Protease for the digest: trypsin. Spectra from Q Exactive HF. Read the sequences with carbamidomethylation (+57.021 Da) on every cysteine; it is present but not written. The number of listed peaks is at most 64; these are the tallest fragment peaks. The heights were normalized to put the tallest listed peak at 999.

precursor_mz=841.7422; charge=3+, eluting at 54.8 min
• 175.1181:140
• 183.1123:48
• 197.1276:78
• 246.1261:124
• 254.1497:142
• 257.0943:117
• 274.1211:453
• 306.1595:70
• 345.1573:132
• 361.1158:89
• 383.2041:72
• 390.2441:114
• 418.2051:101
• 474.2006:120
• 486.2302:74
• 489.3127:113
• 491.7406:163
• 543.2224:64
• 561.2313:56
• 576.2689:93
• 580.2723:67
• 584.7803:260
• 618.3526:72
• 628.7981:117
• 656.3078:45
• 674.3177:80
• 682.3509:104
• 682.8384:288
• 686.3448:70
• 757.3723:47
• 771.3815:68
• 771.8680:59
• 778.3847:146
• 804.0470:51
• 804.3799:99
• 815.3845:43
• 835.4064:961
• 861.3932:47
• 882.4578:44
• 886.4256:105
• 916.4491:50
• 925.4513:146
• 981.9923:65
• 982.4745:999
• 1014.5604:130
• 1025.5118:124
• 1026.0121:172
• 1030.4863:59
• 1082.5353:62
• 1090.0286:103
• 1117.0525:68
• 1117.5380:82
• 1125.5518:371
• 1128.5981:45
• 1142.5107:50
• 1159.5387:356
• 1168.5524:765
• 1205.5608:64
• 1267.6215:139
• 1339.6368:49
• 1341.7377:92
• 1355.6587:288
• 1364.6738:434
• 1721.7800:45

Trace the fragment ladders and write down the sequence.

Neutral mass 2522.205 Da (precursor m/z 841.7422, 3+).

Beginning at water plus a proton (19.018), read the y ions from the C-terminus:
y1 175.1181: +156.1003 = R
y3 390.2441: +215.1260 = maybe K + S; order not shown
y4 489.3127: +99.0686 = V
y5 618.3526: +129.0399 = E
y6 778.3847: +160.0321 = C(+57.02)
y7 835.4064: +57.0217 = G
y8 982.4745: +147.0681 = F
y9 1168.5524: +186.0779 = W
y10 1267.6215: +99.0691 = V
y11 1364.6738: +97.0523 = P
Last y ion to whole peptide (MH+): 1158.54 = residues not identified by this step

The b series goes from the N-terminus, and its starting value is a proton (1.007):
b2 274.1211: +273.1138 = maybe C(+57.02) + L/I, or S + W; order not shown
b3 345.1573: +71.0362 = A
b4 474.2006: +129.0433 = E
b5 561.2313: +87.0307 = S
b6 674.3177: +113.0864 = L/I
b8 916.4491: +242.1314 = maybe E + L/I, or K + N; order not shown
b9 1030.4863: +114.0372 = N
b10 1159.5387: +129.0524 = E
b12 1355.6587: +196.1200 = maybe P + V; order not shown

What the steps support is (273.1138 Da)AESL(242.1314 Da)NEPVWFGCEV(215.1260 Da)R; they leave the rest open. L is written for L/I.

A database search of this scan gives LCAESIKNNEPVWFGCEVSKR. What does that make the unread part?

Gap 273.1138 -> LC[+57.0215] (273.115)
Gap 242.1314 -> KN (242.138)
Gap 215.1260 -> SK (215.127)
Calculated mass 2522.205 Da; observed 2522.205 Da.

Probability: 99%
Peak assignments:
175.12	y1
390.24	y3
489.31	y4
618.35	y5
778.38	y6
835.41	y7
418.21	y7^2+
982.47	y8
491.74	y8^2+
1168.55	y9
584.78	y9^2+
1267.62	y10
1364.67	y11
682.84	y11^2+
804.38	y13^2+
925.45	y15^2+
981.99	y16^2+
1025.51	y17^2+
1090.03	y18^2+
1125.55	y19^2+
1205.56	y20^2+
804.05	y20^3+
274.12	b2
345.16	b3
474.20	b4
561.23	b5
674.32	b6
916.45	b8
1030.49	b9
1159.54	b10
580.27	b10^2+
628.80	b11^2+
1355.66	b12
576.27	y9-NH3^2+
543.22	b5-H2O
656.31	b6-H2O
1142.51	b10-NH3
246.13	a2
197.13	internal PV
361.12	internal CAE
383.20	internal PVW
486.23	internal KNNE
1026.01	y17^2+ isotope